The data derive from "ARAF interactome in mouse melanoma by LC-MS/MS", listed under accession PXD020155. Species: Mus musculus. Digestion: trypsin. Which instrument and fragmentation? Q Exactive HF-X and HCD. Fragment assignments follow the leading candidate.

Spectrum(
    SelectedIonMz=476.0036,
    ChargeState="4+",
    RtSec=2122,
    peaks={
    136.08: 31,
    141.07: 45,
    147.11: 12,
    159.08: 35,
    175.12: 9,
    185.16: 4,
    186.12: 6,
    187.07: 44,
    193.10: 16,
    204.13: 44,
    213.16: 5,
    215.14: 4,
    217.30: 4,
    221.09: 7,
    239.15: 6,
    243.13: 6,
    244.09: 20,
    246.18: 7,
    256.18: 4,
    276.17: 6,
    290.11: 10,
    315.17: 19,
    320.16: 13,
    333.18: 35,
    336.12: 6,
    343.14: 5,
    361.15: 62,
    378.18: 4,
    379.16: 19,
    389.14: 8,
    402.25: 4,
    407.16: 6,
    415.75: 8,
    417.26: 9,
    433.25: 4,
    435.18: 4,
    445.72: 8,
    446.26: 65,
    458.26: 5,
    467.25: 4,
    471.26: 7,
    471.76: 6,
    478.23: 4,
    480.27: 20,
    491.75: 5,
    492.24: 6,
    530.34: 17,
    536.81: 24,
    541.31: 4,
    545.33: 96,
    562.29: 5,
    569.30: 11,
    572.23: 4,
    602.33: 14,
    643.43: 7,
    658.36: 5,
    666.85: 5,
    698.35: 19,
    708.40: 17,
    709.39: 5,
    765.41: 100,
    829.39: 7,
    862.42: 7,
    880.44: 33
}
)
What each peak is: 536.81 (y8++), 480.27 (y7++), 698.35 (b6), 602.33 (y9++), 569.30 (b5), 175.12 (y1), 415.75 (y6++), 829.39 (b7), 471.26 (y7-H2O++), 239.15 (b2-NH3), 471.76 (y7-NH3++), 666.85 (y10++), 541.31 (a5), 256.18 (b2)
Possible sequences:
1. VRPSEEMIELEKERR (fairly confident, 90%)
Mods: none
Chemical formula: C79H137N25O27S
Theoretical neutral mass: 1899.9836 Da
Backbone bonds with an ion: 7 of 14
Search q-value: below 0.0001
Residues the ladder does not order: V1-R2, P3-E5, L10-R14
Probably mixed in: ADGYVLEGK (2+, m/z 476.24): 147.11 (y1), 187.07 (b2), 204.13 (y2), 244.09 (b3), 333.18 (y3), 407.16 (b4), 446.26 (y4), 545.33 (y5), 765.41 (y7), 880.44 (y8)